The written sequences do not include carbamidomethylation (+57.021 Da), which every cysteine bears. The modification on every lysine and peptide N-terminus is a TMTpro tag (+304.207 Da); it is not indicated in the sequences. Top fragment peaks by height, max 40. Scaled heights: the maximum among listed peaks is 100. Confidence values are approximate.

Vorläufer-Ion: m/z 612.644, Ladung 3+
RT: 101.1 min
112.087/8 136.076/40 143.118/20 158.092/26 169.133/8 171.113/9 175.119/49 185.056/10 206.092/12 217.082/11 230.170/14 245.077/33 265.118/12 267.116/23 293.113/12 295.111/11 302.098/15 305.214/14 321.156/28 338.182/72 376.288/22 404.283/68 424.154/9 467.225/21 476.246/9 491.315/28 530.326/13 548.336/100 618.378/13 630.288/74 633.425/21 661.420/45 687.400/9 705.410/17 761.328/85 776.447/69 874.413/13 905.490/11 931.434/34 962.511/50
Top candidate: VSGLDEGLMYEYR
P(correct): 99%
Molecular formula: C75[13C]7H127N17[15N]2O26S | Matched intensity: 92% | Backbone bonds with an ion: 12 of 12 | From protein: Titin (TTN, Q8WZ42) | Protein positions: 26575-26587 | Species: Homo sapiens | Order taken from the database: none
Matched peaks: R-NH3 immonium = 112.087; Y immonium = 136.076; GL-CO internal = 143.118; y1-NH3 = 158.092; GL internal = 171.113; y1 = 175.119; DE-CO internal = 217.082; DE internal = 245.077; YE-CO internal = 265.118; MY-CO internal = 267.116; YE internal = 293.113; MY internal = 295.111; DEG internal = 302.098; whole tag = 305.214; y2-NH3 = 321.156; y2 = 338.182; a1 = 376.288; b1 = 404.283; MYE internal = 424.154; y3 = 467.225; b2 = 491.315; b3-H2O = 530.326; b3 = 548.336; y4 = 630.288; a4 = 633.425; b4 = 661.420; y5 = 761.328; b5 = 776.447; y6 = 874.413; b6 = 905.490; y7 = 931.434; b7 = 962.511

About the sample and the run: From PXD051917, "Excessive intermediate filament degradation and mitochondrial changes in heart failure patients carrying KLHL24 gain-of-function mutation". The sample was sourced from Homo sapiens. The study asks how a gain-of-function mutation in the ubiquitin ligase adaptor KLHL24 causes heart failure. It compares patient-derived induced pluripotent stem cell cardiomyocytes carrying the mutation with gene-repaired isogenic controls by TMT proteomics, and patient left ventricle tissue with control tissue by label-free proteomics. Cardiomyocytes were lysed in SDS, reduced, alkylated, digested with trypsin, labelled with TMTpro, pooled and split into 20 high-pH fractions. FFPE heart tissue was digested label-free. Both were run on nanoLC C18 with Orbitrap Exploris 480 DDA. The protease here was trypsin. Spectra were recorded on Orbitrap Exploris 480 using HCD fragmentation.